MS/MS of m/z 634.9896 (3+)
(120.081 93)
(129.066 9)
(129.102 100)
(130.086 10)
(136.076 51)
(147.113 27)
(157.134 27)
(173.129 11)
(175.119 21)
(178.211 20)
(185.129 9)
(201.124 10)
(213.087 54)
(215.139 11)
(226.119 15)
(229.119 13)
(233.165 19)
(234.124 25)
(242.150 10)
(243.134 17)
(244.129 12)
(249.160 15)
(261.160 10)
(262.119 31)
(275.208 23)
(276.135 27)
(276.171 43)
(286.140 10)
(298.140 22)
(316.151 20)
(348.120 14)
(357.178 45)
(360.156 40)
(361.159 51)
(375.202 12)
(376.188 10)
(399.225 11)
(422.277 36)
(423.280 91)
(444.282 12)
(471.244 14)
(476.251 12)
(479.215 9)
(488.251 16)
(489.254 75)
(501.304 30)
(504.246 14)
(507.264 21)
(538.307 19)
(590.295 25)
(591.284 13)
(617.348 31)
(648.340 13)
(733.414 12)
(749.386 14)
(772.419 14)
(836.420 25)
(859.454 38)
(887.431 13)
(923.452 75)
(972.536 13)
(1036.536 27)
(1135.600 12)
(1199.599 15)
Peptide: GAFIDSIYISSTM[Oxidation]GPSIK
Match probability: 0.99
PTMs: oxidation on M13 | Theoretical neutral mass: 1901.9445 Da | Precursor error: +1.3 ppm | Matched intensity: 44%
Assigned peaks: Imm-F 120.08, b2 129.07, y1-H2O 129.10, y1-NH3 130.09, Imm-Y 136.08, y1 147.11, y5-H2O 2+ 242.15, b3 276.14, internal-IDS-H2O 298.14, internal-IDS 316.15, internal-FID 376.19, y4 444.28, a5 476.25, internal-DSIY 479.22, y5 501.30, b5 504.25, b6 591.28, y6 648.34, y7 749.39, y8-CH4SO 772.42, y8 836.42, y9-CH4SO 859.45, y9 923.45, y10-CH4SO 972.54, y10 1036.54, y11-CH4SO 1135.60, y11 1199.60

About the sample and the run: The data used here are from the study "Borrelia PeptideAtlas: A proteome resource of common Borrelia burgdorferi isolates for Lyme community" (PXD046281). Taxon: Borreliella burgdorferi.